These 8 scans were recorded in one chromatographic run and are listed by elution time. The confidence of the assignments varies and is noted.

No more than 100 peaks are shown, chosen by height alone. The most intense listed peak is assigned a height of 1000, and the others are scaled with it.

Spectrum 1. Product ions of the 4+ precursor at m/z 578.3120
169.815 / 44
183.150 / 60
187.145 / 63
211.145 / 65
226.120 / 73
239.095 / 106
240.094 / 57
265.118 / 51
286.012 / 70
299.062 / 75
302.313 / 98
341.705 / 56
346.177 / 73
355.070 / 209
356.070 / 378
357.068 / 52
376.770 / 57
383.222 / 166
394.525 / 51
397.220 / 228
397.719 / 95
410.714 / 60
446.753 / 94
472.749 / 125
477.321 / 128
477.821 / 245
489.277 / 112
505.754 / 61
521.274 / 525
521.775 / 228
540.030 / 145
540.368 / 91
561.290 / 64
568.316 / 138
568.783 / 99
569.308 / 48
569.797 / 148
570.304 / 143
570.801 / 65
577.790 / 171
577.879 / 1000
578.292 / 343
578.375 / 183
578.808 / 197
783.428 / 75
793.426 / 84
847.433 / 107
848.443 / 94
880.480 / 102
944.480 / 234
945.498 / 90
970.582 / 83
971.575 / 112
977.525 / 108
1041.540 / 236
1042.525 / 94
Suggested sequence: GRPK(+58.01)APQVYTIPPPKEQM(+15.99)AK
Reliability: outside chance, 35%
Also possible: n/a
Identified fragments: 847.433 [y7], 944.480 [y8], 472.749 [y8++], 1041.540 [y9], 521.274 [y9++], 568.316 [b5], 793.426 [b7], 397.220 [b7++], 446.753 [b8++], 489.277 [y9-CH4SO++], 569.308 [y10-NH3++], 569.797 [b10-H2O++], 397.719 [b7++ isotope], 521.775 [y9++ isotope], 848.443 [y7 isotope]

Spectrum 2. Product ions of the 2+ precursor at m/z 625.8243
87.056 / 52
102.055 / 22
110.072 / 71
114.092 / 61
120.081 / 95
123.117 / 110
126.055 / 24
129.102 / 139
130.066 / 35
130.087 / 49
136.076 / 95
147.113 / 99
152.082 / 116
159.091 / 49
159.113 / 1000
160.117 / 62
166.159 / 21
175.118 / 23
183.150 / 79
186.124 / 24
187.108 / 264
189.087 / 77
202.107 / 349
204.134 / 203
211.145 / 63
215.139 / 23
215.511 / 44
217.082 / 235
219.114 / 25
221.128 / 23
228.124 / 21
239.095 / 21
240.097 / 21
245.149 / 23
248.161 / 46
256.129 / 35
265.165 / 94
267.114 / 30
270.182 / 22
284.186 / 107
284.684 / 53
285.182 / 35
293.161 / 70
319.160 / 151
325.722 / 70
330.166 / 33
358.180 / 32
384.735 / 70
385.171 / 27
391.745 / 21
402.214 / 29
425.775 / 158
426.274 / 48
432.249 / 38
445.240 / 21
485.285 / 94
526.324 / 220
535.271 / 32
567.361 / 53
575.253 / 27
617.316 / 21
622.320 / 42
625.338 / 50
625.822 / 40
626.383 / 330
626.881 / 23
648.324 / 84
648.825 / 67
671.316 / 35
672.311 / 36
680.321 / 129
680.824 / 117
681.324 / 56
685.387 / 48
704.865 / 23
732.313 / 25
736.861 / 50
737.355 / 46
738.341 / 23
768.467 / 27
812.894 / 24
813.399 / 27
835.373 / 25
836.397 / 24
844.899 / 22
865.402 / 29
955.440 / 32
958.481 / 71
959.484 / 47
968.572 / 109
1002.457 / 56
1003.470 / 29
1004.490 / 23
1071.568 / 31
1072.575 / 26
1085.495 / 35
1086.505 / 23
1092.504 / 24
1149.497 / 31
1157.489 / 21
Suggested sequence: (+42.01)-HIYFITGETK
Reliability: uncertain, 40%
Also possible: n/a
Identified fragments: 147.113 [y1], 248.161 [y2], 535.271 [y5], 958.481 [y8], 1071.568 [y9], 293.161 [b2], 129.102 [y1-H2O], 130.087 [y1-NH3], 152.082 [a1], 265.165 [a2], 617.316 [precursor-NH3++], 625.822 [precursor++], 102.055 [imm. E], 110.072 [imm. H], 120.081 [imm. F], 136.076 [imm. Y], 959.484 [y8 isotope], 1072.575 [y9 isotope]

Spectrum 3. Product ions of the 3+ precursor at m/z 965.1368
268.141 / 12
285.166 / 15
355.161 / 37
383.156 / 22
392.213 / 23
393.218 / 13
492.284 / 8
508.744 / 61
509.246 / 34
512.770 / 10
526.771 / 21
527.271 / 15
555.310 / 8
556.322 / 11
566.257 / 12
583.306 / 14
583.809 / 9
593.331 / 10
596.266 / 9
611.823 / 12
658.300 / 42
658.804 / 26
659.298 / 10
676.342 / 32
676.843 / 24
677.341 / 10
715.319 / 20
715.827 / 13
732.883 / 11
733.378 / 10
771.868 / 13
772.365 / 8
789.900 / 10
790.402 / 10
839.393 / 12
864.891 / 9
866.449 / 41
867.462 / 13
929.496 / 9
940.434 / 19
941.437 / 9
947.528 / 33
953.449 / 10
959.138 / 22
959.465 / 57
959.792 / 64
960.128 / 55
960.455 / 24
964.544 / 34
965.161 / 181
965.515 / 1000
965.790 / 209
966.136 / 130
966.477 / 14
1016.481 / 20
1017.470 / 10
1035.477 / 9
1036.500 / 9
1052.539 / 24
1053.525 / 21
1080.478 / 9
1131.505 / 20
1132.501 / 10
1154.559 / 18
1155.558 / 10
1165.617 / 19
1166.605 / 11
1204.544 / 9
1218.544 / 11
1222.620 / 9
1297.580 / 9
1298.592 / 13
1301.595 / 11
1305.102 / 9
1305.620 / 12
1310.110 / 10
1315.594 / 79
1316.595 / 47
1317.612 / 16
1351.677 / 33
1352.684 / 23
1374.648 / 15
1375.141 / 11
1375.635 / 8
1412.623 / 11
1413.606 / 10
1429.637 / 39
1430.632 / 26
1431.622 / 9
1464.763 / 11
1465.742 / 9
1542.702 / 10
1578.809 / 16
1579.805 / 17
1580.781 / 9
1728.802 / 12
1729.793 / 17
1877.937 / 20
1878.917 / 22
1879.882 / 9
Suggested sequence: QRPGQGLEWIGM(+15.99)IDPSDSETRLNQK and a sodium ion in place of a proton (+21.982 Da), position not fixed by the fragments
Reliability: outside chance, 30%
Also possible: n/a
Identified fragments: 1728.802 [y15], 864.891 [y15++], 1305.102 [y23++], 285.166 [b2], 866.449 [b8], 1052.539 [b9], 526.771 [b9++], 1165.617 [b10], 583.306 [b10++], 1222.620 [b11], 611.823 [b11++], 1310.110 [b23++], 1374.648 [y24-NH3++], 268.141 [b2-NH3], 1351.677 [b12-H2O], 676.342 [b12-H2O++], 1464.763 [b13-H2O], 1465.742 [b13-NH3], 732.883 [b13-H2O++], 959.138 [precursor-H2O+++], 959.465 [precursor-NH3+++], 527.271 [b9++ isotope], 583.809 [b10++ isotope], 676.843 [b12-H2O++ isotope], 677.341 [b12-H2O++ 2nd isotope], 959.792 [precursor-NH3+++ isotope], 960.128 [precursor-NH3+++ 2nd isotope], 960.455 [precursor-NH3+++ 3rd isotope], 1352.684 [b12-H2O isotope], 1375.141 [y24-NH3++ isotope], 1375.635 [y24-NH3++ 2nd isotope], 1729.793 [y15 isotope]

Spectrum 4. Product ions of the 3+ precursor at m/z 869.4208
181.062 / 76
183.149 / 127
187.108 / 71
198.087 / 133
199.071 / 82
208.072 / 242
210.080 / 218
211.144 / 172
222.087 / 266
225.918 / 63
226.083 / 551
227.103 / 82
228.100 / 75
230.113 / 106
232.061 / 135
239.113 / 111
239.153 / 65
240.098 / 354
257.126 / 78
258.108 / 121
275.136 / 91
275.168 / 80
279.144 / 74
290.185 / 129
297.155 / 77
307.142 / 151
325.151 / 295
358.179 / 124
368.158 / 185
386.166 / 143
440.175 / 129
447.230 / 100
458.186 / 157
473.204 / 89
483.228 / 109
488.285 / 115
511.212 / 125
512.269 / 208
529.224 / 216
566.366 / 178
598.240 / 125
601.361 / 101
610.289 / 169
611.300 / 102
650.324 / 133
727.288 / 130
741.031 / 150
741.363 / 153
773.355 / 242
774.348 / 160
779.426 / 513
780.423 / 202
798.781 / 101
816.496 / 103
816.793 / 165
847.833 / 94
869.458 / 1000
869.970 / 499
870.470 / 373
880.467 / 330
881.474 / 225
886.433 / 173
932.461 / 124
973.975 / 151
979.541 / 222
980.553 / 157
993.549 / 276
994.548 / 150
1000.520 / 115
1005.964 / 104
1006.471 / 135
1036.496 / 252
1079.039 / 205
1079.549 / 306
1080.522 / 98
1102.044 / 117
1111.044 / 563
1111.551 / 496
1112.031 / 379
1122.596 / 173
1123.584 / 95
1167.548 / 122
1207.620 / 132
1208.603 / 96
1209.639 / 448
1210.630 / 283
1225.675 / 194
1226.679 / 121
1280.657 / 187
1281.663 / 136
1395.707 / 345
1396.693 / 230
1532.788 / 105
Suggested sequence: (+42.01)-NTQPIM(+15.99)DTDGSYFVYSKLNVQK
Reliability: favoured, 80%
Also possible: n/a
Identified fragments: 275.168 [y2], 488.285 [y4], 601.361 [y5], 816.496 [y7], 979.541 [y8], 1225.675 [y10], 1532.788 [y13], 932.461 [y16++], 1005.964 [y17++], 1111.044 [y19++], 741.031 [y19+++], 258.108 [b2], 386.166 [b3], 483.228 [b4], 973.975 [y17-CH4SO++], 1079.039 [y19-CH4SO++], 1102.044 [y19-H2O++], 240.098 [b2-H2O], 368.158 [b3-H2O], 230.113 [a2], 358.179 [internal PIM(+15.99)], 473.204 [internal PIM(+15.99)D], 741.363 [y19+++ isotope], 980.553 [y8 isotope], 1006.471 [y17++ isotope], 1079.549 [y19-CH4SO++ isotope], 1111.551 [y19++ isotope], 1226.679 [y10 isotope]

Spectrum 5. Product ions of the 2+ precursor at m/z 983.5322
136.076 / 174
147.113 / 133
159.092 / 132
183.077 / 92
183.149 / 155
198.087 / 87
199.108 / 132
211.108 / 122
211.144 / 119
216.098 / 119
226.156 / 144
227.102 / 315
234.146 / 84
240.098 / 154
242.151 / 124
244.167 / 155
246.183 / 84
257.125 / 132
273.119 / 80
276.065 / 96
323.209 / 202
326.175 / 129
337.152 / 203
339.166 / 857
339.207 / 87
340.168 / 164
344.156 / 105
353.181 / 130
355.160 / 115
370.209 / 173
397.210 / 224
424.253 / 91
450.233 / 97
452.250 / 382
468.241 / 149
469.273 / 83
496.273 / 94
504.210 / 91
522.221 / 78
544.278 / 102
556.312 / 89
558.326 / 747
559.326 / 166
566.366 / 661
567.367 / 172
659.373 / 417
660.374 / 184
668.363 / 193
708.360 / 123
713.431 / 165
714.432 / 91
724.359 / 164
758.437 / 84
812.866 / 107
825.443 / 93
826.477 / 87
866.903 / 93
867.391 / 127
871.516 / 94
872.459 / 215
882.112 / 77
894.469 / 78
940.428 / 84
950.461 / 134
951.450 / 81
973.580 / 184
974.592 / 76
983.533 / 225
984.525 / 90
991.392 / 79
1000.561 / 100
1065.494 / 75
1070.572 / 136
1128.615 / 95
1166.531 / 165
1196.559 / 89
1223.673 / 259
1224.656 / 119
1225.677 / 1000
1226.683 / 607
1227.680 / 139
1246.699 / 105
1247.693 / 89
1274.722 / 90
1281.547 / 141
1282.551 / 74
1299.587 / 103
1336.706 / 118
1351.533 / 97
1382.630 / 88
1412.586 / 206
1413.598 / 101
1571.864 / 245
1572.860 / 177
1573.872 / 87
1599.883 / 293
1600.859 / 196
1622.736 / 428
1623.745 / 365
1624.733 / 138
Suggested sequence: QVQLQQSGPELVTPGASVK
Reliability: favoured, 75%
Also possible: n/a
Identified fragments: 147.113 [y1], 246.183 [y2], 558.326 [y6], 659.373 [y7], 758.437 [y8], 871.516 [y9], 1000.561 [y10], 469.273 [b4], 1223.673 [y13-H2O], 1224.656 [y13-NH3], 211.108 [b2-NH3], 339.166 [b3-NH3], 452.250 [b4-NH3], 708.360 [b6-NH3], 983.533 [precursor++], 198.087 [internal GAS-H2O], 216.098 [internal GAS], 273.119 [internal QSG], 344.156 [internal QQS], 370.209 [internal QLQ], 397.210 [internal GPEL], 340.168 [b3-NH3 isotope], 559.326 [y6 isotope], 660.374 [y7 isotope]

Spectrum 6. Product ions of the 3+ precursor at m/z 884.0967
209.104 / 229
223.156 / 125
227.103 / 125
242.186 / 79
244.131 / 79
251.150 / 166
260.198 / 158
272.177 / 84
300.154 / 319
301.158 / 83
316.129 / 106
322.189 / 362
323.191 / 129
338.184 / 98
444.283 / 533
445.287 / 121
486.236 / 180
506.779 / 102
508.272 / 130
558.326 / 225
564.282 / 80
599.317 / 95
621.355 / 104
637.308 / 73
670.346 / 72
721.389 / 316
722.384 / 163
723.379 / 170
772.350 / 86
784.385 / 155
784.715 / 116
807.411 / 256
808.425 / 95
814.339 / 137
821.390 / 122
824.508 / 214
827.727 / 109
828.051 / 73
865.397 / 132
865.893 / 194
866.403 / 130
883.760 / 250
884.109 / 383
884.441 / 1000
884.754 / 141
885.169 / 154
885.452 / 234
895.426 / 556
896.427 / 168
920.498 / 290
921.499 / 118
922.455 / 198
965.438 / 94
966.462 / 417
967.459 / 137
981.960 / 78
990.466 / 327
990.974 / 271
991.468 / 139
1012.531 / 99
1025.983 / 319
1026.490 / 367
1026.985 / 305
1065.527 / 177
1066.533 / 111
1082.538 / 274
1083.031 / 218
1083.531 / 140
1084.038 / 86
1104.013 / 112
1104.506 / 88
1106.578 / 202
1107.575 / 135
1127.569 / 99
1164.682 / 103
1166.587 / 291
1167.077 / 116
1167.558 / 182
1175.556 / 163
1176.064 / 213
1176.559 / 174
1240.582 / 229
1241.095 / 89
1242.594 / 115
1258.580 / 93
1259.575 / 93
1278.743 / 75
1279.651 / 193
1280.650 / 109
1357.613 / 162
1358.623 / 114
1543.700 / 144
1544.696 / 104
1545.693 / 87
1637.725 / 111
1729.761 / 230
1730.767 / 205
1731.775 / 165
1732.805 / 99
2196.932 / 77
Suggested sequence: GLEWLAHIWWDDDKRYNPALK with an aluminium ion in place of three protons (+23.958 Da) (unlocalised)
Reliability: probable, 90%
Also possible: n/a
Identified fragments: 260.198 [y2], 865.893 [y13++], 922.455 [y14++], 784.385 [y18+++], 1240.582 [y19++], 300.154 [b3], 486.236 [b4], 599.317 [b5], 670.346 [b6], 807.411 [b7], 920.498 [b8], 1106.578 [b9], 242.186 [y2-H2O], 981.960 [y15-H2O++], 1167.558 [y18-NH3++], 322.189 [internal LAH], 301.158 [b3 isotope], 323.191 [internal LAH isotope], 784.715 [y18+++ isotope], 866.403 [y13++ isotope], 921.499 [b8 isotope], 1107.575 [b9 isotope]

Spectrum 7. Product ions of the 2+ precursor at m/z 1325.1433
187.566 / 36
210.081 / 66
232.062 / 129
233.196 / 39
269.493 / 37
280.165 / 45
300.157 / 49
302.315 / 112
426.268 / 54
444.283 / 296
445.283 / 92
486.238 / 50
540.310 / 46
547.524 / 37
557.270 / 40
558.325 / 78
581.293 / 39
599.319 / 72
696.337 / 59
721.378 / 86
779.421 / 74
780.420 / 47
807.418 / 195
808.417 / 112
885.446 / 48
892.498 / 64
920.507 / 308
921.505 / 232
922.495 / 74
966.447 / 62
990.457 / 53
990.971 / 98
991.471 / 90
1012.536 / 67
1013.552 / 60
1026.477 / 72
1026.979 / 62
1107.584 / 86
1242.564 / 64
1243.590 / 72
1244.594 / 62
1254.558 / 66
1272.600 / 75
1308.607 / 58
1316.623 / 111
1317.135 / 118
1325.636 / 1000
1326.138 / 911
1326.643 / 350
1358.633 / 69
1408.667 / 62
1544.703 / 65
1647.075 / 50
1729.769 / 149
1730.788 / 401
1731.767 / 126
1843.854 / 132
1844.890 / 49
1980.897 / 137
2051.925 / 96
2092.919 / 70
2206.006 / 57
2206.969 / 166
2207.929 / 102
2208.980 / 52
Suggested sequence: GLEWLAHIWWDDDKYYNP(+15.99)ALK
Reliability: uncertain, 55%
Also possible: n/a
Identified fragments: 444.283 [y4], 558.325 [y5], 721.378 [y6], 1012.536 [y8], 1729.769 [y13], 990.457 [y15++], 300.157 [b3], 486.238 [b4], 599.319 [b5], 807.418 [b7], 920.507 [b8], 2206.006 [b17], 426.268 [y4-H2O], 1243.590 [b20-NH3++], 779.421 [a7], 1316.623 [precursor-NH3++], 445.283 [y4 isotope], 780.420 [a7 isotope], 808.417 [b7 isotope], 921.505 [b8 isotope], 1317.135 [precursor-NH3++ isotope]

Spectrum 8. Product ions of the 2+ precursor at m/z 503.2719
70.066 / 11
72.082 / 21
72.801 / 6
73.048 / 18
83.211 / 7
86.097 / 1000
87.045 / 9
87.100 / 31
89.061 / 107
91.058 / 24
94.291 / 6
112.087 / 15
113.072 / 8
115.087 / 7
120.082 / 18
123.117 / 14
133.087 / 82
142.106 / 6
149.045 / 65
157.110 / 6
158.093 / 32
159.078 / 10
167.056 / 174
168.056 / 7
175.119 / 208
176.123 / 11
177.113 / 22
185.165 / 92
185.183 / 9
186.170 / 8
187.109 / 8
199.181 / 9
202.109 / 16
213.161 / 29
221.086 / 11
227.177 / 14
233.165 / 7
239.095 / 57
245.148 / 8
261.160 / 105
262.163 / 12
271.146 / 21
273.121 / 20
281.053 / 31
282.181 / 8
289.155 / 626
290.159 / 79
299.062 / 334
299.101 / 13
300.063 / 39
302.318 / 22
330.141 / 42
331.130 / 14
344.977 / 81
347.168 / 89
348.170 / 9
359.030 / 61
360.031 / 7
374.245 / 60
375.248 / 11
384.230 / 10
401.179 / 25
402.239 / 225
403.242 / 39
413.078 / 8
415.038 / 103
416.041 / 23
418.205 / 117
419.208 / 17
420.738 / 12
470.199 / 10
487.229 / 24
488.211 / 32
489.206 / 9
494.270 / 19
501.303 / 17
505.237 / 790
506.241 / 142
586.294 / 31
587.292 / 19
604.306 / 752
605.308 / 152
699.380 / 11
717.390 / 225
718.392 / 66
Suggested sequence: (+27.99)-FLLVSAGDR
Reliability: probable, 85%
Also possible: n/a
Identified fragments: 175.119 [y1], 347.168 [y3], 418.205 [y4], 505.237 [y5], 604.306 [y6], 717.390 [y7], 289.155 [b2], 402.239 [b3], 501.303 [b4], 157.110 [y1-H2O], 158.093 [y1-NH3], 273.121 [y2-NH3], 330.141 [y3-NH3], 401.179 [y4-NH3], 487.229 [y5-H2O], 488.211 [y5-NH3], 586.294 [y6-H2O], 699.380 [y7-H2O], 271.146 [b2-H2O], 384.230 [b3-H2O], 261.160 [a2], 374.245 [a3], 494.270 [precursor-H2O++], 159.078 [internal SA], 185.165 [internal LV-CO], 187.109 [internal VS], 199.181 [internal LL-CO], 213.161 [internal LV], 227.177 [internal LL], 72.082 [imm. V], 86.097 [imm. L/I], 112.087 [imm. R-NH3], 120.082 [imm. F], 87.100 [imm. L/I isotope], 176.123 [y1 isotope], 186.170 [internal LV-CO isotope], 262.163 [a2 isotope], 290.159 [b2 isotope], 348.170 [y3 isotope], 375.248 [a3 isotope], 403.242 [b3 isotope], 419.208 [y4 isotope], 506.241 [y5 isotope], 587.292 [y6-H2O isotope], 605.308 [y6 isotope], 718.392 [y7 isotope]

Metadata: Organism(s): Mus musculus. Protein cleavage by trypsin. Mass spectrometer Q Exactive HF, fragmentation HCD.